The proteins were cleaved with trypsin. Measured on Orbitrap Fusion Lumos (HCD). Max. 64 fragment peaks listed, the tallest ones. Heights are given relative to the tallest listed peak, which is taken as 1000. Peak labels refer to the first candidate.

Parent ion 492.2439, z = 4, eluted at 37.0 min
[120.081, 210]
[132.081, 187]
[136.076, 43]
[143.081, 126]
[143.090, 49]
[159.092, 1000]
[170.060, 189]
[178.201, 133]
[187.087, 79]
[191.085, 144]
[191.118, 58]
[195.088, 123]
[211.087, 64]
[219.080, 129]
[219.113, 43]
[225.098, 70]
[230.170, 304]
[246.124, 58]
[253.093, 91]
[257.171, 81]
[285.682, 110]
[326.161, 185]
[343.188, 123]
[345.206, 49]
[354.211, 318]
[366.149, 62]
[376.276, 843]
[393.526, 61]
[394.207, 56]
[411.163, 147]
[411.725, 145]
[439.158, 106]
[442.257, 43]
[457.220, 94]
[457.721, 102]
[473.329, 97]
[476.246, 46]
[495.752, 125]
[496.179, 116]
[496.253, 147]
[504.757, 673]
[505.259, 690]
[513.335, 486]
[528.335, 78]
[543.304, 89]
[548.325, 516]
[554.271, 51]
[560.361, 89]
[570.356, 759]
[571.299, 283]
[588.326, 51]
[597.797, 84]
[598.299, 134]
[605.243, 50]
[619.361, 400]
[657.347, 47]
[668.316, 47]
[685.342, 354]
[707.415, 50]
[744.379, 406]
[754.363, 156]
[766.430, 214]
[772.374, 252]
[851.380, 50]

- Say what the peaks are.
  376.276 = y1 | 513.335 = y2 | 257.171 = y2++ | 570.356 = y3 | 285.682 = y3++ | 707.415 = y4 | 354.211 = y4++ | 411.725 = y5++ | 476.246 = y6++ | 504.757 = y7++ | 597.797 = y8++ | 343.188 = b2 | 442.257 = b3 | 571.299 = b4 | 685.342 = b5 | 772.374 = b6 | 495.752 = y7-H2O++ | 326.161 = b2-NH3 | 554.271 = b4-NH3 | 668.316 = b5-NH3 | 754.363 = b6-H2O | 543.304 = a4 | 657.347 = a5 | 744.379 = a6 | 195.088 = HG internal | 225.098 = DH-CO internal | 253.093 = DH internal | 439.158 = GEDH internal | 159.092 = immonium W | 230.170 = whole tag | 496.253 = y7-H2O++ 13C | 505.259 = y7++ 13C

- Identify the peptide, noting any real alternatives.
  WRVENSWGEDHGHK(tmt) (near certain)

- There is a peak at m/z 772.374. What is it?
  The signal at m/z 772.374 is annotated b6: the first 6 residues (WRVENS), charge 1+.

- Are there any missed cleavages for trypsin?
  Number missed: 1, directly after R2.